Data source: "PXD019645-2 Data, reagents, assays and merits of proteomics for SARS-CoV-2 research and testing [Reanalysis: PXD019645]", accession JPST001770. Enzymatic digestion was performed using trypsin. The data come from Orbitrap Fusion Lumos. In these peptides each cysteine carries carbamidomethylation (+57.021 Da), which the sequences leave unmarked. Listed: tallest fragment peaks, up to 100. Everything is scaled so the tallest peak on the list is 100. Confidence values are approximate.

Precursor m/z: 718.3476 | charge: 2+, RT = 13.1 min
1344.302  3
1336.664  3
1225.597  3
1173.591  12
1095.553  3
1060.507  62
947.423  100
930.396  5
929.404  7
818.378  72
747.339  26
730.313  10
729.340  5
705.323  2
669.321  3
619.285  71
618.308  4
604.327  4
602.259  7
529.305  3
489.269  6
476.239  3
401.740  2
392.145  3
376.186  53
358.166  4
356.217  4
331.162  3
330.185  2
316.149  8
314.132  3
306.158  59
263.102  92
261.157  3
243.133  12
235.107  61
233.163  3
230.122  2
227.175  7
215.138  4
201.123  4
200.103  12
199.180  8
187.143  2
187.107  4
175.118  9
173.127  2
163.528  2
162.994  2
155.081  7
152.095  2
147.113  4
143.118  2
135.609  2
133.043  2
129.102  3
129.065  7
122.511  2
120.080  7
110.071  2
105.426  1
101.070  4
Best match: DFLLEAQPTDMR
How sure: 0.99
Other possibilities: none found
Mods: none | Share of listed intensity explained: 87%
Identified fragments: 101.070 (immonium Q), 120.080 (immonium F), 175.118 (y1), 199.180 (internal LL-CO), 200.103 (internal AQ), 215.138 (internal LE-CO), 227.175 (internal LL), 233.163 (internal FL-CO), 235.107 (a2), 243.133 (internal LE), 261.157 (internal FL), 263.102 (b2), 306.158 (y2), 314.132 (internal PTD), 356.217 (internal LLE), 376.186 (b3), 489.269 (b4), 602.259 (y5-NH3), 618.308 (b5), 619.285 (y5), 730.313 (y6-NH3), 747.339 (y6), 818.378 (y7), 929.404 (y8-H2O), 930.396 (y8-NH3), 947.423 (y8), 1060.507 (y9), 1173.591 (y10)